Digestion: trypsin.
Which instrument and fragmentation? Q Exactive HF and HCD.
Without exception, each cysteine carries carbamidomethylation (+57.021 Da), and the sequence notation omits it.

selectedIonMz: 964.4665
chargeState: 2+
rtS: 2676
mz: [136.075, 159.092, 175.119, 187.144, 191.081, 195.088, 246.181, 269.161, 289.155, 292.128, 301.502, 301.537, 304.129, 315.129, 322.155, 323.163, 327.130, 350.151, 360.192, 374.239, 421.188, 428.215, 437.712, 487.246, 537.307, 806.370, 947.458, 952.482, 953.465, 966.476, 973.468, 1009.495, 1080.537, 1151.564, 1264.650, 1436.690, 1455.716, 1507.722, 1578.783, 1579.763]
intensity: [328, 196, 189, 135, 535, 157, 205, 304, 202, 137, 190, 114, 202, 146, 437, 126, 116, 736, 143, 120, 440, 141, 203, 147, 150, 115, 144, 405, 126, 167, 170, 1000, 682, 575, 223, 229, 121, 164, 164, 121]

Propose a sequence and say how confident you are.
1. YWAAGDLAAGPSSGSYQVK - 0.99

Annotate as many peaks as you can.
imm. Y at 136.075 | imm. W at 159.092 | y2 at 246.181 | int. YQ at 292.128 | int. AAGD at 315.129 | a2 at 322.155 | b2 at 350.151 | y3 at 374.239 | b3 at 421.188 | y4 at 537.307 | y9 at 952.482 | y10 at 1009.495 | y11 at 1080.537 | y12 at 1151.564 | y13 at 1264.650 | y15 at 1436.690 | y16 at 1507.722 | y17 at 1578.783

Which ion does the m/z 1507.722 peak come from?
m/z 1507.722, ion y16, the last 16 residues (AGDLAAGPSSGSYQVK), charge 1+.